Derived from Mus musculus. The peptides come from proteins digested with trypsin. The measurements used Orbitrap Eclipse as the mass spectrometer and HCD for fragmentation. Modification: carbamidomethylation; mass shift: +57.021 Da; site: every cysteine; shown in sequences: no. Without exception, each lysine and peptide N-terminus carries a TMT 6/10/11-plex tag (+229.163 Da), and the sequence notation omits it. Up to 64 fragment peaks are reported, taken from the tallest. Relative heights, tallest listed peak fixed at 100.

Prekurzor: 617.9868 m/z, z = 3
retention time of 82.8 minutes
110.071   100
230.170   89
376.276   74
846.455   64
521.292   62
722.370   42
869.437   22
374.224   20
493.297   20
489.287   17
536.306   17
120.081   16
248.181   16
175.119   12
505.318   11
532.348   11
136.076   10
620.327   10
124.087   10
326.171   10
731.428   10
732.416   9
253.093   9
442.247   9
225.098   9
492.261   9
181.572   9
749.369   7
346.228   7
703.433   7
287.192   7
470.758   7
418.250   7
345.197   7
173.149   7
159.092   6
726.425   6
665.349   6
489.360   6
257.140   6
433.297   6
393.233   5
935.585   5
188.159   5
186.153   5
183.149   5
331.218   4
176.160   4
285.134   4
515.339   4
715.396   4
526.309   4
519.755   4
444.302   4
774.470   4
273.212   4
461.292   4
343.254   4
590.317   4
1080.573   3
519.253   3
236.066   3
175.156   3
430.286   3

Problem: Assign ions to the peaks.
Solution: 376.28 -> y1 +K | 536.31 -> y2 +C | 665.35 -> y3 +E | 722.37 -> y4 +G | 869.44 -> y5 +F | 287.19 -> b1 +G | 374.22 -> b2 +S | 521.29 -> b3 +F | 731.43 -> b5 +PL | 846.46 -> b6 +D | 492.26 -> b7 2+ +H | 346.23 -> a2 | 493.30 -> a3 | 703.43 -> a5 | 225.10 -> int. DH-CO | 253.09 -> int. DH | 257.14 -> int. HF-CO | 285.13 -> int. HF | 326.17 -> int. PLD | 110.07 -> imm. H | 120.08 -> imm. F | 230.17 -> whole tag

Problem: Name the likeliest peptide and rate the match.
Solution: GSFPLDHFGECK - very strong

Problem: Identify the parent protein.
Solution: Cytochrome c oxidase assembly protein COX19 (Cox19, Q8K0C8), residues 20 to 31.